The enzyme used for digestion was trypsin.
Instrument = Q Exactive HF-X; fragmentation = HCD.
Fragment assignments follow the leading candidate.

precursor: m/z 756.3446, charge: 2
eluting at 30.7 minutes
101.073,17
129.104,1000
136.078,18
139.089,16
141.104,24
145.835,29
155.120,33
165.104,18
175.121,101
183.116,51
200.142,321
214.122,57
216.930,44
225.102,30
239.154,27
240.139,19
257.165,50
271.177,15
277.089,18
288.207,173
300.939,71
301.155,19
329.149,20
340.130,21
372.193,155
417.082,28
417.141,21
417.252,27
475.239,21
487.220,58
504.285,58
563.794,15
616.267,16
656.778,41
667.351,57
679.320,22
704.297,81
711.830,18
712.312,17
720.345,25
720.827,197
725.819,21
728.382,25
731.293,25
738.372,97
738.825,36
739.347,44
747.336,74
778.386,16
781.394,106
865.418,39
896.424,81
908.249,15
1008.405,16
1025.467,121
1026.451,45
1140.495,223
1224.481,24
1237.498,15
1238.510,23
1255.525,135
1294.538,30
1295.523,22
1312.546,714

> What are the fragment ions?
1312.546: y11+
200.142: b2+
1140.495: y9+
720.827: y12++
288.207: y2+
372.193: b4+
1255.525: y10+
1025.467: y8+
781.394: y6+
175.121: y1+
896.424: y7+
747.336: parent-H2O++
487.220: b5+
504.285: y4+
667.351: y5+
183.116: b2-NH3+
257.165: b3+
656.778: y11++
1294.538: y11-H2O+
239.154: b3-H2O+
417.252: y3+
731.293: b7+
1224.481: b11+
1295.523: y11-NH3+
240.139: b3-NH3+
301.155: internal KGN[Deamidated]
136.078: imm(Y)
712.312: y12-NH3++
616.267: b6+
1008.405: b9+
271.177: y2-NH3+

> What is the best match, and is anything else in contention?
AKGN[Deamidated]DEDNYSELR
Match confidence: 0.99

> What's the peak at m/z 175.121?
The ion y1+ gives the peak at m/z 175.121; it corresponds to the last residue (R), charge 1+.

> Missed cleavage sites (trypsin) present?
Cleavage did not occur after K2; the total is 1.

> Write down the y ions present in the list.
y1, y2, y3, y4, y5, y6, y7, y8, y9, y10, y11 and y12.